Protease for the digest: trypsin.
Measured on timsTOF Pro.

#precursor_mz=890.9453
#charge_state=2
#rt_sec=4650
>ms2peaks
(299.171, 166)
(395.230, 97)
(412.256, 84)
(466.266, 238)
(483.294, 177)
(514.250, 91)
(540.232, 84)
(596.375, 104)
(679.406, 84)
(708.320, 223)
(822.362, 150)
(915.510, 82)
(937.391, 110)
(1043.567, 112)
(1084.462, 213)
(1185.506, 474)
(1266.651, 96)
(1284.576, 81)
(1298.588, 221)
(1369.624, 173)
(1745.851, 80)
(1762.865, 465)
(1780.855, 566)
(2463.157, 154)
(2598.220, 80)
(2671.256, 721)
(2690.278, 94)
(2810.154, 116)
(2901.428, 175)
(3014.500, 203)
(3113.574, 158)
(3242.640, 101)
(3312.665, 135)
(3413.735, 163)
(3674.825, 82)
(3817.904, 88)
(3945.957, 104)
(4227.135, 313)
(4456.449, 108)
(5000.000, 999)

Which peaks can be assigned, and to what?
540.232 = y(4), 708.320 = y(6), 822.362 = y(7), 937.391 = y(8), 1084.462 = y(9), 1185.506 = y(10), 1298.588 = y(11), 1369.624 = y(12), 299.171 = b(3), 412.256 = b(4), 483.294 = b(5), 596.375 = b(6), 395.230 = b(4)-NH3, 466.266 = b(5)-NH3, 679.406 = b(7)-H2O

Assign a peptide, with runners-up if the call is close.
QGLLALTFDNPADYDK
Chance of being right: 99%
Other candidates: n/a

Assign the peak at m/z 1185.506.
The peak at m/z 1185.506 is y(10): the last 10 residues (TFDNPADYDK), charge 1+.

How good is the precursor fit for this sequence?
The theoretical m/z is 890.9412, which gives an error of +4.6 ppm.

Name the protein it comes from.
Aconitate hydratase, mitochondrial (EDS130_LOCUS7616, A0A815U1Z0, Adineta ricciae), residues 718 to 733 (shared; other genes: 7).